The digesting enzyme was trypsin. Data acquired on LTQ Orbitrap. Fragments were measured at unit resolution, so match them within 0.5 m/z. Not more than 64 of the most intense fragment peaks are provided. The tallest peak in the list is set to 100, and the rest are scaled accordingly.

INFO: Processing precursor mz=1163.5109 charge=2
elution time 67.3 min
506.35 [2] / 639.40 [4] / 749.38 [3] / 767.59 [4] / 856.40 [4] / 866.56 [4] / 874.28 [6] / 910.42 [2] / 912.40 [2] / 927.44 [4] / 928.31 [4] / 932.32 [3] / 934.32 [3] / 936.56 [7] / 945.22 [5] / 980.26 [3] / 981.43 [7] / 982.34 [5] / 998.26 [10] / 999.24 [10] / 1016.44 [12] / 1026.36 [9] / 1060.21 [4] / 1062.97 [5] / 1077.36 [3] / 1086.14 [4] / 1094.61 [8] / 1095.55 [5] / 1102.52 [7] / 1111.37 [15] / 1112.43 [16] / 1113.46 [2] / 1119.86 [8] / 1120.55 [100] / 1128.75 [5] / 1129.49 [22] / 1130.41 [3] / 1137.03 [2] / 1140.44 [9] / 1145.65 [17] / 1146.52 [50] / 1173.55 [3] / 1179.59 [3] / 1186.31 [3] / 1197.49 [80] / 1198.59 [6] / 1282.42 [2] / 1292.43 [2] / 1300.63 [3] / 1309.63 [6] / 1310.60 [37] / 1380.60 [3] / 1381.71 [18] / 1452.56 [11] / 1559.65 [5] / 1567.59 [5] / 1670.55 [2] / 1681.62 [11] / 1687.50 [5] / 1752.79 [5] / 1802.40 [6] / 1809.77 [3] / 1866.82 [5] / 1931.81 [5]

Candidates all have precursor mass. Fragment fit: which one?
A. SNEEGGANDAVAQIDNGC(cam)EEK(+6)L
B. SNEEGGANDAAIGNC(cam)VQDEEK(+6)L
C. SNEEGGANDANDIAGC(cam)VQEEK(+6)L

The answer is SNEEGGANDAAIGNC(cam)VQDEEK(+6)L, option B. Matching b and y ions: 16 for A, 28 for B and 15 for C.

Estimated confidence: near certain, 99%
Peak labels: {"506.35": "y4-H2O", "639.40": "y5", "749.38": "y6-H2O", "856.40": "b9-H2O", "866.56": "y7", "874.28": "b9", "927.44": "b10-H2O", "928.31": "b10-NH3", "945.22": "b10", "998.26": "b11-H2O or y19^2", "999.24": "b11-NH3", "1016.44": "b11", "1026.36": "y8", "1062.97": "y20^2", "1111.37": "b12-H2O", "1112.43": "b12-NH3", "1113.46": "b12-NH3+i", "1119.86": "y21^2", "1129.49": "b12", "1130.41": "b12+i", "1140.44": "y9", "1179.59": "y10-H2O", "1186.31": "b13", "1197.49": "y10", "1198.59": "y10+i", "1282.42": "b14-H2O", "1292.43": "y11-H2O", "1300.63": "b14", "1310.60": "y11", "1381.71": "y12", "1452.56": "y13", "1559.65": "b16", "1567.59": "y14", "1670.55": "b17-NH3", "1681.62": "y15", "1687.50": "b17", "1752.79": "y16", "1809.77": "y17", "1866.82": "y18", "1931.81": "b19"}